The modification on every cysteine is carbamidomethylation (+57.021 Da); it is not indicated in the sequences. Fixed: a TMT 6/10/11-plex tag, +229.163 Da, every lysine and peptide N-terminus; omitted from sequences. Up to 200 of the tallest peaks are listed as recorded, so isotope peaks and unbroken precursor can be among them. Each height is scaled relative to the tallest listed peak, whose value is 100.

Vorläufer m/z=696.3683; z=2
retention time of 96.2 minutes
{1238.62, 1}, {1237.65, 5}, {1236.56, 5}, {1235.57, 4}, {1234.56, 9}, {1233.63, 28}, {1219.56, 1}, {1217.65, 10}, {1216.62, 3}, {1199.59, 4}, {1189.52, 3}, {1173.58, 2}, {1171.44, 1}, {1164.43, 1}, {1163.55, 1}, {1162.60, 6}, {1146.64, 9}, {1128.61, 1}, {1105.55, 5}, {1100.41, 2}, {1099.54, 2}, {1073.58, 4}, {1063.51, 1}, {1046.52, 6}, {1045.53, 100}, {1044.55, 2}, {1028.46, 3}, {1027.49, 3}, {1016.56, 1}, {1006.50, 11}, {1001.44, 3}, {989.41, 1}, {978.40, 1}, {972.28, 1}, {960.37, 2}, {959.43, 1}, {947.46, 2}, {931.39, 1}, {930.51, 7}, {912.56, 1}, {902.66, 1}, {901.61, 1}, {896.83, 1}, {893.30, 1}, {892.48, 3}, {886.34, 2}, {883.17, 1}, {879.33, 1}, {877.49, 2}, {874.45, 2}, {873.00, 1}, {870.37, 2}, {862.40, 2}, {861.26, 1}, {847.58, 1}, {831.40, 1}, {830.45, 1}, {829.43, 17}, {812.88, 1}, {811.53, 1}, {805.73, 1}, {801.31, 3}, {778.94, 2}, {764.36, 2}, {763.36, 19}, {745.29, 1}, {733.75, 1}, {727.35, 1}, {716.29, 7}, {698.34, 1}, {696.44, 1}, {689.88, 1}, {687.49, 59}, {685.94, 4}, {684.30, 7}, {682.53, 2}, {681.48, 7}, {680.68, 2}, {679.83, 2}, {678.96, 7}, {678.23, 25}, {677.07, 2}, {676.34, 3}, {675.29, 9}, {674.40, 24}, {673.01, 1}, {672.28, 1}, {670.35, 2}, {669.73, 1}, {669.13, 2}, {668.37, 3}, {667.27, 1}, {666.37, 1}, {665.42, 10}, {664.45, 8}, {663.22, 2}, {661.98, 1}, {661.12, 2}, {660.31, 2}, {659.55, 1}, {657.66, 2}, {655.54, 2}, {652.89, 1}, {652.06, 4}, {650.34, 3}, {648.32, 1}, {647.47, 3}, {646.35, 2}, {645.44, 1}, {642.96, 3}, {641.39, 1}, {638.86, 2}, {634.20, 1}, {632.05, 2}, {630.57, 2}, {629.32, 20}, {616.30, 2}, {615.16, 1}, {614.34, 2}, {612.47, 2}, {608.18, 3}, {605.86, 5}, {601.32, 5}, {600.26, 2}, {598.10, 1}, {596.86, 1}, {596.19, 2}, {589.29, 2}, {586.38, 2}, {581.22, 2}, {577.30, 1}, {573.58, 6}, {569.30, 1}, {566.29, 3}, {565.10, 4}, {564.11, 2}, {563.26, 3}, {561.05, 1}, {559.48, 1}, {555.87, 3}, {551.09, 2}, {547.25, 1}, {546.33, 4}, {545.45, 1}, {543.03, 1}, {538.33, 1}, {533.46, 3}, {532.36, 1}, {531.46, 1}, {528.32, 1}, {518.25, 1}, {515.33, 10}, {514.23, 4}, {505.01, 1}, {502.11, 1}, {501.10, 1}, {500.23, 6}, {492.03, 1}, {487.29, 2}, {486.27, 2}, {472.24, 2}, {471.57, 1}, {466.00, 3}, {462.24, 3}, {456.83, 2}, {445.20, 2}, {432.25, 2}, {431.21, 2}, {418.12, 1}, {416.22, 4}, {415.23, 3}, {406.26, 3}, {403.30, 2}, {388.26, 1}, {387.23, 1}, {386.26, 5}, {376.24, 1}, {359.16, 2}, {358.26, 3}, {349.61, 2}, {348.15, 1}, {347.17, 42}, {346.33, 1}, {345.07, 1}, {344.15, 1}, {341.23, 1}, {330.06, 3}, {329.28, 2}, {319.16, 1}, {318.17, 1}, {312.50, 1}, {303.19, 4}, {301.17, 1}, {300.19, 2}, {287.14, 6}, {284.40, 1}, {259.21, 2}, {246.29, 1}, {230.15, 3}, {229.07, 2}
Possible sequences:
1. GVNESLTDTAR - 99%
PTMs: only the fixed ones
Chemical formula: C54[13C]4H99N16[15N]O22
Calculated monoisotopic mass: 1390.7255 Da
Bond coverage: 10 of 10
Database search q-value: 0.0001
Protein: Ornithine transcarbamylase, mitochondrial (Otc, P00481)
Stretches of unproven order: none
Assigned peaks: 287.14 (b1); 347.17 (y3); 358.26 (a2); 386.26 (b2); 387.23 (b2+i); 445.20 (y4-NH3); 462.24 (y4); 500.23 (b3); 501.10 (b3+i); 563.26 (y5); 601.32 (a4); 629.32 (b4); 687.49 (p-H2O(2+)); 716.29 (b5); 763.36 (y7); 764.36 (y7+i); 829.43 (b6); 830.45 (b6+i); 892.48 (y8); 893.30 (y8+i); 930.51 (b7); 931.39 (b7+i); 1006.50 (y9); 1027.49 (b8-H2O); 1028.46 (b8-NH3); 1045.53 (b8); 1046.52 (b8+i); 1105.55 (y10); 1146.64 (b9); 1199.59 (b10-H2O); 1217.65 (b10)

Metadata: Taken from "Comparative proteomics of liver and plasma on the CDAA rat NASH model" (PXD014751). Species sampled: Rattus norvegicus. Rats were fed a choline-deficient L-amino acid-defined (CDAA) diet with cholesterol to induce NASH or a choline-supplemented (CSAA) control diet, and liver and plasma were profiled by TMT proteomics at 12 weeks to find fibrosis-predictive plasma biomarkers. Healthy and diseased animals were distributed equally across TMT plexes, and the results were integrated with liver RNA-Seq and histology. The sample: strain: Han Wistar (RjHan:WI); time: 12 weeks on diet; diet: CDAA and CSAA animals mixed in one TMT plex. enzyme=trypsin. Note that the data were acquired on Orbitrap Fusion Lumos with CID fragmentation. Low-resolution MS/MS; allow 0.5 m/z on fragment masses.